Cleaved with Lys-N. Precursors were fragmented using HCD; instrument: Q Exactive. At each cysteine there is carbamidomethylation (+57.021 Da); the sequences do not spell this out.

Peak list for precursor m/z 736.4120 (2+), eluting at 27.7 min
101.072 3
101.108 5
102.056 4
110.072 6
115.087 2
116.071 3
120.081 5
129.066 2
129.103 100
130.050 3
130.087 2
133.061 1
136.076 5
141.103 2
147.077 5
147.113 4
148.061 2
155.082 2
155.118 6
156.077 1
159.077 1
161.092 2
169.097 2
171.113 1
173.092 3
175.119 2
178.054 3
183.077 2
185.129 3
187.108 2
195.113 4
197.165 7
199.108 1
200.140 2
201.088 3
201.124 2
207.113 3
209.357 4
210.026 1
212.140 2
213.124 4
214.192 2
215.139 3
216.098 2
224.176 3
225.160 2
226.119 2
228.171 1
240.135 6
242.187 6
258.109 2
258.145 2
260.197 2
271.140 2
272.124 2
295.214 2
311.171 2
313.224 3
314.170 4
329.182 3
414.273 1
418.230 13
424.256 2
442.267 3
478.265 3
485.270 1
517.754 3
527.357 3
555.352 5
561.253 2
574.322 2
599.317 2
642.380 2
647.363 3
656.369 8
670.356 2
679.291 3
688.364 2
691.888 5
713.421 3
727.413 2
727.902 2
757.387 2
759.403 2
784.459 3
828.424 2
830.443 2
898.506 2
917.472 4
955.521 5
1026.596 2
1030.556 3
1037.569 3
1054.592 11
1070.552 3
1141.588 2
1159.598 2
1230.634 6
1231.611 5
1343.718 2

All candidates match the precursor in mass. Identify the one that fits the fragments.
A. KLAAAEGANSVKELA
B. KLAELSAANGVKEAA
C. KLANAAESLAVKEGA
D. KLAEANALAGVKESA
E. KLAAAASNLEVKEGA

B, i.e. KLAELSAANGVKEAA. A count of matched b and y ions gives 6 for A, 24 for B, 10 for C, 8 for D and 9 for E.

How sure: almost certain
Ion assignments: 161.092 is y2 | 418.230 is y4 | 574.322 is y6 | 688.364 is y7 | 759.403 is y8 | 830.443 is y9 | 917.472 is y10 | 1030.556 is y11 | 1159.598 is y12 | 1230.634 is y13 | 1343.718 is y14 | 242.187 is b2 | 313.224 is b3 | 442.267 is b4 | 555.352 is b5 | 642.380 is b6 | 713.421 is b7 | 784.459 is b8 | 898.506 is b9 | 955.521 is b10 | 478.265 is b10^2 | 1054.592 is b11 | 656.369 is b13^2 | 691.888 is b14^2 | 272.124 is y3-H2O | 670.356 is y7-H2O | 1141.588 is y12-H2O | 224.176 is b2-H2O | 225.160 is b2-NH3 | 295.214 is b3-H2O | 424.256 is b4-H2O | 1037.569 is b11-NH3 | 647.363 is b13-H2O^2 | 101.108 is a1 | 214.192 is a2 | 414.273 is a4 | 527.357 is a5 | 1026.596 is a11 | 727.413 is p-H2O^2 | 727.902 is p-NH3^2 | 271.140 is internal-NGV | 311.171 is internal-KEA-H2O | 314.170 is internal-LAE | 329.182 is internal-KEA | 102.056 is immonium E